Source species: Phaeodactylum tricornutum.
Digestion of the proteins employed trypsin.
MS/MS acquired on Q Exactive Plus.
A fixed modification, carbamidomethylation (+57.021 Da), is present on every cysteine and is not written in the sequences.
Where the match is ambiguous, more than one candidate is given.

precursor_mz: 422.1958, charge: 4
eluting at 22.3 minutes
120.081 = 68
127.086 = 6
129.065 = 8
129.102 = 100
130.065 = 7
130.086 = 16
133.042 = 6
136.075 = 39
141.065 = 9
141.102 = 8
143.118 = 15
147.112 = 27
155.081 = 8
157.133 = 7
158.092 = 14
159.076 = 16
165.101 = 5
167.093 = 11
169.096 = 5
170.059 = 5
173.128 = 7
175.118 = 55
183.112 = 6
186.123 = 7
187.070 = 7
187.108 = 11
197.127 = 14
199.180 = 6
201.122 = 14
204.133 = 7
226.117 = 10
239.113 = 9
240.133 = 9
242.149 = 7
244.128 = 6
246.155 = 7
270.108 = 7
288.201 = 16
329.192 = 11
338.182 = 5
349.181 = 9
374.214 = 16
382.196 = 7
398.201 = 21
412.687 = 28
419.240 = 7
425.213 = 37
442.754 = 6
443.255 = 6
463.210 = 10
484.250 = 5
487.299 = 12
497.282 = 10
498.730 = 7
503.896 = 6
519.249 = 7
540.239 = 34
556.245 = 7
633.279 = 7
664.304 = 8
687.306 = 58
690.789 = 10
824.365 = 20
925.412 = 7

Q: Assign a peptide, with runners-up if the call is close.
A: IKDAM[+15.9949]DATHFDSYR, confident

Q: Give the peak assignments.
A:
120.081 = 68 imm. F
127.086 = 6 ?
129.065 = 8 ?
129.102 = 100 ?
130.065 = 7 ?
130.086 = 16 ?
133.042 = 6 ?
136.075 = 39 imm. Y
141.065 = 9 ?
141.102 = 8 ?
143.118 = 15 ?
147.112 = 27 ?
155.081 = 8 ?
157.133 = 7 ?
158.092 = 14 y1-NH3
159.076 = 16 int DA-CO
165.101 = 5 ?
167.093 = 11 ?
169.096 = 5 ?
170.059 = 5 ?
173.128 = 7 ?
175.118 = 55 y1
183.112 = 6 ?
186.123 = 7 ?
187.070 = 7 int DA
187.108 = 11 ?
197.127 = 14 ?
199.180 = 6 ?
201.122 = 14 ?
204.133 = 7 ?
226.117 = 10 ?
239.113 = 9 int TH
240.133 = 9 ?
242.149 = 7 ?
244.128 = 6 int KD
246.155 = 7 ?
270.108 = 7 ?
288.201 = 16 ?
329.192 = 11 ?
338.182 = 5 y2
349.181 = 9 ?
374.214 = 16 ?
382.196 = 7 ?
398.201 = 21 ?
412.687 = 28 y6^2
419.240 = 7 ?
425.213 = 37 y3
442.754 = 6 ?
443.255 = 6 ?
463.210 = 10 y7^2
484.250 = 5 ?
487.299 = 12 ?
497.282 = 10 ?
498.730 = 7 y8^2
503.896 = 6 ?
519.249 = 7 ?
540.239 = 34 y4
556.245 = 7 y9^2
633.279 = 7 ?
664.304 = 8 ?
687.306 = 58 y5
690.789 = 10 ?
824.365 = 20 y6
925.412 = 7 y7

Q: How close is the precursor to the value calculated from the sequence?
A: Error in ppm: +1.5 (calculated m/z 422.1952).

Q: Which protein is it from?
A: Uncharacterized protein (PTTT1_LOCUS3872, A0A8J9X0I1), residues 288 to 301.